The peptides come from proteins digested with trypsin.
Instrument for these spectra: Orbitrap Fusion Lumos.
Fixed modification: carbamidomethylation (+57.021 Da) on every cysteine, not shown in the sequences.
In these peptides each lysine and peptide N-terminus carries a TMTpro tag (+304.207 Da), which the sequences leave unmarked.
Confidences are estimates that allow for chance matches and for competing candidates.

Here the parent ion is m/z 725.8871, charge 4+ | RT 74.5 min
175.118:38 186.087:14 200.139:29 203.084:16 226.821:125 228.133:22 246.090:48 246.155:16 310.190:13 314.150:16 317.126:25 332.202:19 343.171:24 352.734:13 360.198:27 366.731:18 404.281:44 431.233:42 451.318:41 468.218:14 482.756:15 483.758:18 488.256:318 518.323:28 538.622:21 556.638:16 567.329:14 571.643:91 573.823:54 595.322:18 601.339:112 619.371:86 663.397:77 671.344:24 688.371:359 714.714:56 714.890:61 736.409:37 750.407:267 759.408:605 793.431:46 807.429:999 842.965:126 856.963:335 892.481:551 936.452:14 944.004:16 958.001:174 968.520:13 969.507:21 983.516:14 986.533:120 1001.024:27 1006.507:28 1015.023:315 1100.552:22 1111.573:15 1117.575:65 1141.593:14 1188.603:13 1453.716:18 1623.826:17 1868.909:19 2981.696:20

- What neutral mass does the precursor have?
  The m/z less the proton mass (1.00728), all multiplied by 4, is 2899.519 Da.

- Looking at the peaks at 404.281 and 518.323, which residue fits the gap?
  Gap 114.042: asparagine (N), residue mass 114.043.

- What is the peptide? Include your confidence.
  VNTIEERPGGAANVAMNIASLGANAR, confident

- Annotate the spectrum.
  175.118 y1
186.087 int(AN)
200.139 int(NI-CO)
203.084 int(AM)
228.133 int(NI)
246.090 int(MN)
246.155 y2
317.126 int(AMN)
343.171 y3-NH3
360.198 y3
404.281 b1
431.233 y4
468.218 int(PGGAAN)
488.256 y5
518.323 b2
573.823 b7^2
601.339 y6
619.371 b3
671.344 y7-NH3
688.371 y7
714.890 b11^2
750.407 b12^2
759.408 y8
807.429 b13^2
856.963 b14^2
892.481 b15^2
958.001 b16^2
968.520 y10-H2O
969.507 y10-NH3
986.533 y10
1006.507 b17-NH3^2
1015.023 b17^2
1100.552 y11-NH3
1117.575 y11
1141.593 y23^2
1188.603 y12

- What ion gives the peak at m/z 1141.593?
  m/z 1141.593 is assigned as y23^2, that is, the last 23 residues (IEERPGGAANVAMNIASLGANAR), charge 2+.

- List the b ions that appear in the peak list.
  b1, b2, b3, b7, b11, b12, b13, b14, b15, b16 and b17.